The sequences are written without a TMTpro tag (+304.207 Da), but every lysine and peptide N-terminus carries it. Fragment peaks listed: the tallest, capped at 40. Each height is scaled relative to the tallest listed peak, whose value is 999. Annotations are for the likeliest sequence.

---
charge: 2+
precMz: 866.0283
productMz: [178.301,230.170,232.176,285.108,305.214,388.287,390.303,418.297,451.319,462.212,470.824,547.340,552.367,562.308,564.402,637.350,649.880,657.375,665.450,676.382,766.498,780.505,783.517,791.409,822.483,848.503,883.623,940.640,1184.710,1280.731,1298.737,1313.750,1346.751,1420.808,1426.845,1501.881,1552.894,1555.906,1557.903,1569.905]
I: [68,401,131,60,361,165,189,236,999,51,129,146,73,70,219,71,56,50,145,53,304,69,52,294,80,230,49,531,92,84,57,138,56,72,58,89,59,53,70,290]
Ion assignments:
mz,ion
451.319,y1 +K
883.623,y2 +K
940.640,y3 +G
1184.710,y5 +ED
1313.750,y6 +E
657.375,y6^2
418.297,b1 +I
547.340,b2 +E
676.382,b3 +E
791.409,b4 +D
1280.731,b6 +GK
390.303,a1
305.214,cleaved tag
Peptide candidates:
1. IEEDGKK (almost certain)
Modified residues: only the fixed ones | Monoisotopic mass: 1730.0396 Da | Precursor mass error: +1.4 ppm | Bond coverage: 6 of 6 | Protein: Eukaryotic translation initiation factor 3 subunit G (Eif3g, Q9Z1D1) | Position in protein: 72-78 | Observed mass: 1730.042 Da

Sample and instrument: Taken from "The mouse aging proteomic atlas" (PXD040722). The sample material stems from Mus musculus. Sample details: strain: C57BL/6J; genotype: wild type; mixed in run: ages 6, 15, 24 and 30 months. Proteolysis: trypsin. Instrument | Orbitrap Fusion Lumos.